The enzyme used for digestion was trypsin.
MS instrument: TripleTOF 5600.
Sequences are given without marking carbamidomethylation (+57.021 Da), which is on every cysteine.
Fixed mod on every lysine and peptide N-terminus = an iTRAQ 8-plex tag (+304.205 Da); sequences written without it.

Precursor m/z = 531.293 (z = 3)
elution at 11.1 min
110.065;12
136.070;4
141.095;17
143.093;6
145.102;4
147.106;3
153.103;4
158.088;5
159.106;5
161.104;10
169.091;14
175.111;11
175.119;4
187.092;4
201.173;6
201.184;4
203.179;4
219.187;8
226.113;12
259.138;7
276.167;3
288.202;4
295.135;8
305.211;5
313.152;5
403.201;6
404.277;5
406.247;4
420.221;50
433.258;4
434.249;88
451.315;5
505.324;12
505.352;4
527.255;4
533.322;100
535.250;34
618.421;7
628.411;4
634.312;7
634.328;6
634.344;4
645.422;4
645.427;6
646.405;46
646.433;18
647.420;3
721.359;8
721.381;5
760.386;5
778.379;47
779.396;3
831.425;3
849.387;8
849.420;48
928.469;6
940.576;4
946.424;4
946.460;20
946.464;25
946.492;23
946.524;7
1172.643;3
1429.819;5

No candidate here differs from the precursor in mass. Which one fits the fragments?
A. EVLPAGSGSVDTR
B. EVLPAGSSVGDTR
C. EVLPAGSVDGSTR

C, which is EVLPAGSVDGSTR.

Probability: 99%
Annotated peaks:
175.119  y1
259.138  y2-17
276.167  y2
305.211  whole tag
313.152  int PAGS
403.201  y4-17
420.221  y4
434.249  b1
505.324  a2
533.322  b2
535.250  y5
618.421  a3
634.312  y6
646.405  b3
721.359  y7
778.379  y8
849.420  y9
946.460  y10
1172.643  b9